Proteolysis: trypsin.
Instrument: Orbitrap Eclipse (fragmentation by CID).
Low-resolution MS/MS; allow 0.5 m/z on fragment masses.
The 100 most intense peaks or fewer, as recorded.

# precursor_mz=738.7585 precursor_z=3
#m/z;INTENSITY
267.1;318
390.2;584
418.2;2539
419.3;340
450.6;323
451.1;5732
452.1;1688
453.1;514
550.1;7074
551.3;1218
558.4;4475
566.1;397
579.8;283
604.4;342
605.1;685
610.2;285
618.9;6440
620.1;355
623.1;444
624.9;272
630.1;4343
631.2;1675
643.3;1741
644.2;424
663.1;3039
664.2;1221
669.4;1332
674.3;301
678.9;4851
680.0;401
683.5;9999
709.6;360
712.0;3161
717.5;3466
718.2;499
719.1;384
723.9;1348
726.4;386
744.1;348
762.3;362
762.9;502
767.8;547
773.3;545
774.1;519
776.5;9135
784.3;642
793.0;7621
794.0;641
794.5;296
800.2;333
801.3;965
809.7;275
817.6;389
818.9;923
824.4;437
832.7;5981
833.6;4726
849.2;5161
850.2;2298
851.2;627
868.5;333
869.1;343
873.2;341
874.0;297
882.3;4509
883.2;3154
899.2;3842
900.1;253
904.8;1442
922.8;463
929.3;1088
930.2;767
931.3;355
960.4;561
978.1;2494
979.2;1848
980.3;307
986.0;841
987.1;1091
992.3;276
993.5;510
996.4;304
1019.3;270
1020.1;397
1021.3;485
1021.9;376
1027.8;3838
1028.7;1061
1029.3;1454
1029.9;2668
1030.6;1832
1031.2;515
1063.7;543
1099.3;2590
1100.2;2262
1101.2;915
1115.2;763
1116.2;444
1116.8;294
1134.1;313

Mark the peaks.
418.2  b1+
419.3  b1+ isotope
451.1  y1+
452.1  y1+ isotope
550.1  y2+
558.4  y7++
618.9  b9++
630.1  b3+
631.2  b3+ isotope
643.3  y9++
663.1  y3+
664.2  y3+ isotope
683.5  b10++
712.0  b11++
776.5  b12++
793.0  y12++
800.2  b5+
832.7  b13++
849.2  y5+
882.3  b14++
899.2  y14++
929.3  b6+
930.2  b6+ isotope
960.4  y6-H2O+
978.1  y6+
979.2  y6+ isotope
1099.3  b8+
1100.2  b8+ isotope

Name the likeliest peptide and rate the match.
1. (+304.21)-LPDIGEGIHEGEIVK(+304.21) (prob. 99%)

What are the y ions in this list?
y1, y2, y3, y5, y6, y7, y9, y12 and y14.

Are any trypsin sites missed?
Zero missed sites.

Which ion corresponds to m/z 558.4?
The ion y7++ accounts for m/z 558.4: the last 7 residues (HEGEIVK), charge 2+.

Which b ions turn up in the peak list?
b1, b3, b5, b6, b8, b9, b10, b11, b12, b13 and b14.